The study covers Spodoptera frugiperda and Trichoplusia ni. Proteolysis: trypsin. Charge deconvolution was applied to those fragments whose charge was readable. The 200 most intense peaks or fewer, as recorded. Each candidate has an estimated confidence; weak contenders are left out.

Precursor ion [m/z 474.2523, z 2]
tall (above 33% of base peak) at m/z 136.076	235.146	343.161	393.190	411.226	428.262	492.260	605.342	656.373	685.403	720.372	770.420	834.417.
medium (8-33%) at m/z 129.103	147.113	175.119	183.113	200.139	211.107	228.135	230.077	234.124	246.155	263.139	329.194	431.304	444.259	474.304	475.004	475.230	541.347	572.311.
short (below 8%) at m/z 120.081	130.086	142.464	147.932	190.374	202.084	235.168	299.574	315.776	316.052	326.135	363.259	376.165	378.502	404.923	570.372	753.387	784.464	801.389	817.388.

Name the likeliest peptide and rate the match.
LNDLVM[+15.9949]AR, 99%

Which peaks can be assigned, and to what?
175.12	y1
246.16	y2
393.19	y3
492.26	y4
605.34	y5
720.37	y6
834.42	y7
228.14	b2
343.16	b3
329.19	y3-CH4SO
376.17	y3-NH3
428.26	y4-CH4SO
541.35	y5-CH4SO
656.37	y6-CH4SO
770.42	y7-CH4SO
817.39	y7-NH3
211.11	b2-NH3
326.14	b3-NH3
200.14	a2
202.08	int(ND-CO)
230.08	int(ND)

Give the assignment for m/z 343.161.
Identity of m/z 343.161: b3 - the first 3 residues (LND), charge 1+.

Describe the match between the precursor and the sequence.
The calculated m/z comes out at 474.2526, for an error of -0.6 ppm.

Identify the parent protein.
RNA helicase (LOC113499171, A0A7E5W479, Trichoplusia ni), residues 389 to 396.